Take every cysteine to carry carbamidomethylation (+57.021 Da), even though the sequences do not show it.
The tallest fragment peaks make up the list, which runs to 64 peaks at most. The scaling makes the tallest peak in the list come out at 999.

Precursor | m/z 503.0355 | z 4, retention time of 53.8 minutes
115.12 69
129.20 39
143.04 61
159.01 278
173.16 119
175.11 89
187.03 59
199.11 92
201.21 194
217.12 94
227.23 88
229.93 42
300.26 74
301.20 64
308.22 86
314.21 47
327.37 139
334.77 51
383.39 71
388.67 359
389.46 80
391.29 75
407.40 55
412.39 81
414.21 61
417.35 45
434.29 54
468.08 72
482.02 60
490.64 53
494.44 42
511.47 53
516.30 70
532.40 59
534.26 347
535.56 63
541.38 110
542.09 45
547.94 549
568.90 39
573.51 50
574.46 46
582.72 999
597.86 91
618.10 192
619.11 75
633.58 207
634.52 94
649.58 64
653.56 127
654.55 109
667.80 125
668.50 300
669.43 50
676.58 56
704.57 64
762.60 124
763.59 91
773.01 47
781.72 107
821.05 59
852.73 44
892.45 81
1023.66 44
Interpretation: AAPEPPLVAPGLDKHVIER
Certainty: 99%
Other contenders: none close
Formula: C91H149N25O26 | Precursor mass error: +1.2 ppm | Cleavages seen: 9 of 18 | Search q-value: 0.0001 | Protein match: UPF0104 family protein (BK022_07340, A0A1S1P6C8) | Position in protein: 325-343 | Organism: Methylorubrum extorquens | Measured neutral mass: 2008.113 Da
Annotated peaks: y1 = 175.11; y3 = 417.35; y5 = 653.56; y5++ = 327.37; y6 = 781.72; y9++ = 534.26; y10++ = 582.72; y11++ = 618.10; y11+++ = 412.39; y12++ = 667.80; y15++ = 821.05; y15+++ = 547.94; b7 = 676.58; y10+++ or b8++ = 388.67

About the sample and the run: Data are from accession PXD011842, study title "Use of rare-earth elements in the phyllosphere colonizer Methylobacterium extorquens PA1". The material is from Methylorubrum extorquens PA1. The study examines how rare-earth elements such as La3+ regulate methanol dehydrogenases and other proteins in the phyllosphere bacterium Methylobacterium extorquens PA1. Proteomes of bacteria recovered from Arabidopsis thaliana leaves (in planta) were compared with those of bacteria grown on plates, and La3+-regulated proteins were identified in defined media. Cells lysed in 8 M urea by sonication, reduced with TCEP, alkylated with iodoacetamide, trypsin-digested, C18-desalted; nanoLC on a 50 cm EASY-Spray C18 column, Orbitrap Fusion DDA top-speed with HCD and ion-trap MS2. Sample conditions: strain: PA1; material: bacterial cells. The digesting enzyme was trypsin. Instrument = Orbitrap Fusion; fragmentation = HCD. Fragment masses are of low resolution, good to about 0.5 m/z.